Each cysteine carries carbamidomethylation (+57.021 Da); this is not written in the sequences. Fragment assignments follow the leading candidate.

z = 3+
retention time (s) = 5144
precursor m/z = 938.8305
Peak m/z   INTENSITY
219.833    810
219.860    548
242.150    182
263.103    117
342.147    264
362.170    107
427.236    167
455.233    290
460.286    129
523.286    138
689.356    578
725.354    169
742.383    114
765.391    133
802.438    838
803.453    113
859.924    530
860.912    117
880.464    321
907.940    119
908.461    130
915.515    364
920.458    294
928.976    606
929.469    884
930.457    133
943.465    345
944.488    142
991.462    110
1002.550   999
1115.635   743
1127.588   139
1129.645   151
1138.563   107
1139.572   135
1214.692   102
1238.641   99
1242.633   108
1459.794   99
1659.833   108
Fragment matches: 1002.550 [y9]; 802.438 [y7]; 1115.635 [y10]; 689.356 [y6]; 915.515 [y8]; 943.465 [b10]; 242.150 [b2]; 725.354 [b7-NH3]; 523.286 [b5-NH3]; 1139.572 [b12-NH3 M+1]; 460.286 [y4]; 742.383 [b7]; 1659.833 [y15]; 1242.633 [b13]; 1138.563 [b12-NH3]; 1214.692 [y11]
Proposed sequence: QLQAVMASGGLVSNDEVLSLLNDAITR
Conf.: fairly confident, 90%
Mods: none
Chemical formula: C119H204N34O42S
Calculated monoisotopic mass: 2813.4593 Da
Precursor mass error: +3.7 ppm
Share of listed intensity explained: 45%
Bond coverage: 12 of 26
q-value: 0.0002
From protein: Adenylate kinase 1 (Ak1, Q8IQG9)
Order not shown by the fragments: Q1-L2, Q3-A7, S8-G10, L11-V12, N14-E16, N22-D23, A24-R27

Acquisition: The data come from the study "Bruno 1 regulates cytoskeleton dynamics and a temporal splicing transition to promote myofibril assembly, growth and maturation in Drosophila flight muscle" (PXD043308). This one is from Drosophila melanogaster. Conditions of this sample: material: flight muscle. The digestion used trypsin. For these measurements the instrument was Q Exactive HF and fragmentation was done by HCD.